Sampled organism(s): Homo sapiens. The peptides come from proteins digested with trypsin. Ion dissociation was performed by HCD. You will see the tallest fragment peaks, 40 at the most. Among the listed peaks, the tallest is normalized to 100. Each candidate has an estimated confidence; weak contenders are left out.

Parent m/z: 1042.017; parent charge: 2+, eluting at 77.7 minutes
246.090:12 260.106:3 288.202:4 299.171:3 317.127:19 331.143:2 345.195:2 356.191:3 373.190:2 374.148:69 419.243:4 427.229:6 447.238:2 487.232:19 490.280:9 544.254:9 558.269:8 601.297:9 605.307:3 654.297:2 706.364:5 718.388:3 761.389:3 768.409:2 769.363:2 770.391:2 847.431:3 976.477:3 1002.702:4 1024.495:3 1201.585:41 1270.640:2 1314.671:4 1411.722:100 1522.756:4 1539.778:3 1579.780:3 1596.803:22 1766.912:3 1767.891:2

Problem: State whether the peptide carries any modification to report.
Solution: Modified: yes (carbamylation on the N-terminus).

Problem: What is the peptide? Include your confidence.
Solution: (+43.01)-AMAGLGQPLPQEELDAMIR [high]

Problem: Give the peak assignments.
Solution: 1411.722 [y12], 374.148 [b4], 1201.585 [y10], 1596.803 [y14], 317.127 [b3], 487.232 [b5], 246.090 [b2], 601.297 [y10²⁺], 490.280 [y4], 544.254 [b6], 706.364 [y12²⁺], 1522.756 [y13-NH3], 288.202 [y2], 1314.671 [y11], 419.243 [y3], 260.106 [int(MAG)], 761.389 [y13-H2O²⁺], 847.431 [y7], 976.477 [y8], 605.307 [y5], 718.388 [y6], 1539.778 [y13], 1766.912 [y16], 299.171 [int(LGQ)], 356.191 [int(GLGQ)], 1579.780 [y14-NH3], 654.297 [b7-H2O], 373.190 [int(MAGL)], 770.391 [y13²⁺], 769.363 [b8]